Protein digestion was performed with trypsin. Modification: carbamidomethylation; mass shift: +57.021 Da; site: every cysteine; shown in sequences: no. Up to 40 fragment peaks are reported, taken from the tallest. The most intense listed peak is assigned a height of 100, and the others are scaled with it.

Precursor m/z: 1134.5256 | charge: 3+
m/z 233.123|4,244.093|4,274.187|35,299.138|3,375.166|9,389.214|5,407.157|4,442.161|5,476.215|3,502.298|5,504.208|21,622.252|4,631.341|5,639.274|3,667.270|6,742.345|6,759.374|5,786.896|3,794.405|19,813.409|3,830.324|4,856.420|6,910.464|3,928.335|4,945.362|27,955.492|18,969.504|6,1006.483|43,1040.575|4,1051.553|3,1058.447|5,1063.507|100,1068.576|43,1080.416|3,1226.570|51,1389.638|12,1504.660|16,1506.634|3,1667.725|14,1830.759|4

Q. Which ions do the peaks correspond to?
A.
* 1063.507 = y9
* 1226.570 = y10
* 1006.483 = y8
* 1068.576 = b10
* 274.187 = y2
* 504.208 = PYNE internal
* 794.405 = y6
* 955.492 = b9
* 1504.660 = y12
* 1667.725 = y13
* 1389.638 = y11
* 375.166 = PYN internal
* 667.270 = PYNEY internal
* 856.420 = b8
* 742.345 = b7-NH3
* 759.374 = b7
* 502.298 = y4
* 442.161 = YYD internal
* 389.214 = y3
* 631.341 = y5
* 1040.575 = a10
* 407.157 = YNE internal
* 244.093 = NE internal
* 1051.553 = b10-NH3

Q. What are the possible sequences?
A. LVGVEM(ox)NPVLPYNEYYDYYGPDYELDVR
Assignment confidence: 99%

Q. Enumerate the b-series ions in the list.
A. b7, b8, b9 and b10.

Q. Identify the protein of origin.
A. histone deacetylase (SMACR_01503, A0A8S8ZF22), residues 336 to 363.

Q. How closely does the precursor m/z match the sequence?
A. We calculate m/z 1134.5235, so the error is +1.9 ppm.